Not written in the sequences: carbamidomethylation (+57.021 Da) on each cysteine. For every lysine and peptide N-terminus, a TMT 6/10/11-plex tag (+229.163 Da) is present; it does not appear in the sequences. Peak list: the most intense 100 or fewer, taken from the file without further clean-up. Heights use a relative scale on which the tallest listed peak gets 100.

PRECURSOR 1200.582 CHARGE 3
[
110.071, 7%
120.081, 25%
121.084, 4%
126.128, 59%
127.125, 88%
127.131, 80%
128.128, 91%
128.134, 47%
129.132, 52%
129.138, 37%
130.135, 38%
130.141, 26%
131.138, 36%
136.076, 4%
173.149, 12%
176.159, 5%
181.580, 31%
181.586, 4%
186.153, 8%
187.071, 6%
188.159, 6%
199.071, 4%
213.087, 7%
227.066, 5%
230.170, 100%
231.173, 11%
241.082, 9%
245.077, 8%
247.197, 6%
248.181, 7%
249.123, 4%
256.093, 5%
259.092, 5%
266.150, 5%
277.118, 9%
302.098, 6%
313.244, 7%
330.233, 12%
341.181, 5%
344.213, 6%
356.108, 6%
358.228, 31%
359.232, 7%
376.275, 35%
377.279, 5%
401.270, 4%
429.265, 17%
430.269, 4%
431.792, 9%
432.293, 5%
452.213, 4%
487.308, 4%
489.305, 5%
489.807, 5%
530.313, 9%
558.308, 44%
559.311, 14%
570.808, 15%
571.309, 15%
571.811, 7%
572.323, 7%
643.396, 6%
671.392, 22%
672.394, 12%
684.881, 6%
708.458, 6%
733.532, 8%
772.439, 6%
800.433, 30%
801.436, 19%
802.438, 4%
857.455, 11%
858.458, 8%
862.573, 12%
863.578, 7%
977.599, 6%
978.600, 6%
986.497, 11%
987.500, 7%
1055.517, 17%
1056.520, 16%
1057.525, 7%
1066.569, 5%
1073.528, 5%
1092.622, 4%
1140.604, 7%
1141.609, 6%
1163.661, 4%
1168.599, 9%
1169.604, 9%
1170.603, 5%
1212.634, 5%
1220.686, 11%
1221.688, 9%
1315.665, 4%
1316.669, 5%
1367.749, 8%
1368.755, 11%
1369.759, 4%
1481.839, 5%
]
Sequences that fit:
  QAELEGES[Phospho]LFEEDEGFIFGADDEKK: 99%
Modified residues: phosphorylation on S8 | Molecular formula: C148[13C]12H243N31[15N]3O57P | Monoisotopic mass: 3598.7213 Da | Source protein: DNA replication licensing factor MCM2 (PF3D7_1417800, Q8ILR7) | Location: 36-60 | Organism: Plasmodium falciparum | Precursor neutral mass: 3598.724 Da | Residues the ladder does not order: S8-I17
Explained peaks:
* 376.275 = y1
* 733.532 = y2
* 862.573 = y3
* 431.792 = y3^2
* 977.599 = y4
* 489.305 = y4^2
* 1092.622 = y5
* 1163.661 = y6
* 1220.686 = y7
* 1367.749 = y8
* 358.228 = b1
* 429.265 = b2
* 558.308 = b3
* 671.392 = b4
* 800.433 = b5
* 857.455 = b6
* 986.497 = b7
* 1055.517 = b8-H3PO4
* 1168.599 = b9-H3PO4
* 1315.665 = b10-H3PO4
* 330.233 = a1
* 401.270 = a2
* 530.313 = a3
* 643.396 = a4
* 772.439 = a5
* 187.071 = int. EG
* 227.066 = int. ED-H2O
* 241.082 = int. EE-H2O
* 245.077 = int. ED
* 249.123 = int. FE-CO
* 259.092 = int. EE
* 277.118 = int. FE
* 302.098 = int. DEG
* 487.308 = int. EK
* 120.081 = Imm-F
* 230.170 = whole tag
* 126.128 = tag reporter
* 127.125 = tag reporter
* 127.131 = tag reporter
* 128.128 = tag reporter
* 128.134 = tag reporter
* 129.132 = tag reporter
* 129.138 = tag reporter
* 130.135 = tag reporter
* 130.141 = tag reporter
* 131.138 = tag reporter
* 121.084 = Imm-F 13C
* 231.173 = whole tag 13C
* 359.232 = b1 13C
* 377.279 = y1 13C
* 430.269 = b2 13C
* 432.293 = y3^2 13C
* 489.807 = y4^2 13C
* 559.311 = b3 13C
* 672.394 = b4 13C
* 801.436 = b5 13C
* 802.438 = b5 13C2
* 858.458 = b6 13C
* 863.578 = y3 13C
* 978.600 = y4 13C
* 987.500 = b7 13C
* 1056.520 = b8-H3PO4 13C
* 1057.525 = b8-H3PO4 13C2
* 1169.604 = b9-H3PO4 13C
* 1170.603 = b9-H3PO4 13C2
* 1221.688 = y7 13C
* 1316.669 = b10-H3PO4 13C
* 1368.755 = y8 13C
* 1369.759 = y8 13C2

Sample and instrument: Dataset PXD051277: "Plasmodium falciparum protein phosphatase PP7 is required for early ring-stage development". The sample is from Plasmodium falciparum 3D7. Conditions of this sample: strain: 3D7 DiCre PP7-HA:loxP; material: schizonts (saponin-lysed parasite pellet); medium: RPMI 1640 with Albumax II in human erythrocytes; extract: SMOAC phosphopeptide enrichment, basic reversed-phase fractionation; tmt channels: vehicle (DMSO) vs rapamycin-induced PP7 disruption, 5 each; fraction: fraction 4. Peptides were produced with trypsin as the protease. Instrument: Orbitrap Eclipse (fragmentation by HCD).